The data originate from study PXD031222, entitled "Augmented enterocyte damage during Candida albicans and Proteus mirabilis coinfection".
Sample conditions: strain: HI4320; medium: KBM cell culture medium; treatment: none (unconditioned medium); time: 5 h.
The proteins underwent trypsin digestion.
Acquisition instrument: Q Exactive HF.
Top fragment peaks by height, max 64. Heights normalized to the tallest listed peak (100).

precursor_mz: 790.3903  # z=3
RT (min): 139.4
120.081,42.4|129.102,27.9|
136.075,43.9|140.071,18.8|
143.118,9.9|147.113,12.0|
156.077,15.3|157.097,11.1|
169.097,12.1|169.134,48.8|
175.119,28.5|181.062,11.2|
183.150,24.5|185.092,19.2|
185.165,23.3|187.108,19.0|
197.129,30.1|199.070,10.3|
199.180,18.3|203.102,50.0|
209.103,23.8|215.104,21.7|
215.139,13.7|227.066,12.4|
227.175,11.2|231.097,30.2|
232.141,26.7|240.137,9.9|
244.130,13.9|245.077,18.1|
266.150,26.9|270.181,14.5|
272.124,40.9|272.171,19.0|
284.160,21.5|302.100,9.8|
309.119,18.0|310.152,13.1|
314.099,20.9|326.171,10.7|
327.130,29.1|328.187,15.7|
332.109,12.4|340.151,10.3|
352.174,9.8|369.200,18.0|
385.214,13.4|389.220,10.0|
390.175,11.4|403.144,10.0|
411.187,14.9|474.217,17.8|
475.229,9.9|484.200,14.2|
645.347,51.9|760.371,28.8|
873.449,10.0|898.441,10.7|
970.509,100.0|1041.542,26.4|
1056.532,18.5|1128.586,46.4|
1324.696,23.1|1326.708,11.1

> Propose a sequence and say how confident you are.
TEDGVLVDESPVSAPLDYLHGR
Estimated probability: 0.99

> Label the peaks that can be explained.
imm. Y (136.075), y1 (175.119), a2 (203.102), b2 (231.097), y2 (232.141), internal-SPV-H2O (266.150), internal-GVL (270.181), internal-DGV (272.124), internal-SPV (284.160), internal-EDG (302.100), internal-DES-H2O (314.099), internal-PLD (326.171), internal-LVD (328.187), internal-DES (332.109), y3-NH3 (352.174), y3 (369.200), b4 (403.144), b5-H2O (484.200), y5 (645.347), y6 (760.371), y7 (873.449), y8 (970.509), y9 (1041.542), y10 (1128.586), y12 (1324.696)

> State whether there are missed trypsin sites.
No, none.

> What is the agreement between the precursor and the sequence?
The calculated m/z equals 790.3922; accordingly, the error equals -2.4 ppm.